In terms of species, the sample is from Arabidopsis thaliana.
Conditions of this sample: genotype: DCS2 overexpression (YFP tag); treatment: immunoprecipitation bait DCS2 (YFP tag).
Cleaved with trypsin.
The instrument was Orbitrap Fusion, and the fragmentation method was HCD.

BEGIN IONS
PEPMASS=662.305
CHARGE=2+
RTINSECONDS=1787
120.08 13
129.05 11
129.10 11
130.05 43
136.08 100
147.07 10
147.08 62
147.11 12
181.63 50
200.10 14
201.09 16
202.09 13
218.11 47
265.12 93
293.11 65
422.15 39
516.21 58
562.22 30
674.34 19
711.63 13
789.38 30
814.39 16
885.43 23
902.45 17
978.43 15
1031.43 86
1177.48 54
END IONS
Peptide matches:
* YEELDKEAQAQ	almost certain
Modified residues: none | Elemental formula: C56H86N14O23 | Calculated monoisotopic mass: 1322.5990 Da | Share of listed intensity explained: 61% | Backbone bonds with an ion: 7 of 10 | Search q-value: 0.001 | Precursor neutral mass: 1322.595 Da | Specificity: one end was not made by the enzyme
Assigned peaks: 147.08 [y1], 218.11 [y2], 674.34 [y6], 789.38 [y7], 902.45 [y8], 293.11 [b2], 422.15 [b3], 978.43 [b8], 130.05 [y1-NH3], 200.10 [y2-H2O], 201.09 [y2-NH3], 885.43 [y8-NH3], 265.12 [a2], 136.08 [Imm-Y]